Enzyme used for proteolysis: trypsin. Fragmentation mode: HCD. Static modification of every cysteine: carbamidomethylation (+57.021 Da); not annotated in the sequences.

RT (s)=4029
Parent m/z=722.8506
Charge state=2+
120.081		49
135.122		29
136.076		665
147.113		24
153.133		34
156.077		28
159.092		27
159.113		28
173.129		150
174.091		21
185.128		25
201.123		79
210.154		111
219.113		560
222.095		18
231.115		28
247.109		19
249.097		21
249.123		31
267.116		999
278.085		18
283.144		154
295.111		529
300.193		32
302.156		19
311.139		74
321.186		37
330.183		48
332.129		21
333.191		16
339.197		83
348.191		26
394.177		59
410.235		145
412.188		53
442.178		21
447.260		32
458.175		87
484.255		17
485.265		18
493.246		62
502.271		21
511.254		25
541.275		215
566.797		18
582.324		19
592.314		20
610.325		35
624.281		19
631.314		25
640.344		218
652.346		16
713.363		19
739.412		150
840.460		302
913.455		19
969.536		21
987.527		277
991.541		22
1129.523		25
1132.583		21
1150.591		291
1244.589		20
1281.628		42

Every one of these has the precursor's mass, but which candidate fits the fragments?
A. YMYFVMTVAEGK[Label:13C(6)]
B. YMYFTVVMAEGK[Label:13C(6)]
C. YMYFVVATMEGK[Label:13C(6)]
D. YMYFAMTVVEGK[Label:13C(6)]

Result: B, YMYFTVVMAEGK[Label:13C(6)]. Matches (b and y ions) = 10 for A, 13 for B, 9 for C and 9 for D.

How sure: 99%
Explained peaks: 120.081: imm. F, 135.122: y1-H2O, 136.076: imm. Y, 153.133: y1, 173.129: internal TV-CO, 201.123: internal TV, 210.154: y2, 231.115: internal VM, 249.123: internal FT, 267.116: a2, 283.144: internal YF-CO, 295.111: b2, 300.193: internal TVV, 302.156: internal VMA, 311.139: internal YF, 321.186: y3-H2O, 330.183: internal VVM, 332.129: internal MAE, 339.197: y3, 348.191: internal FTV, 394.177: internal YFT-H2O, 410.235: y4, 412.188: internal YFT, 442.178: internal MYF, 447.260: internal FTVV, 458.175: b3, 485.265: y9-H2O^2+, 511.254: internal YFTV, 541.275: y5, 566.797: y10-H2O^2+, 640.344: y6, 739.412: y7, 840.460: y8, 987.527: y9, 1132.583: y10-H2O, 1150.591: y10, 1281.628: y11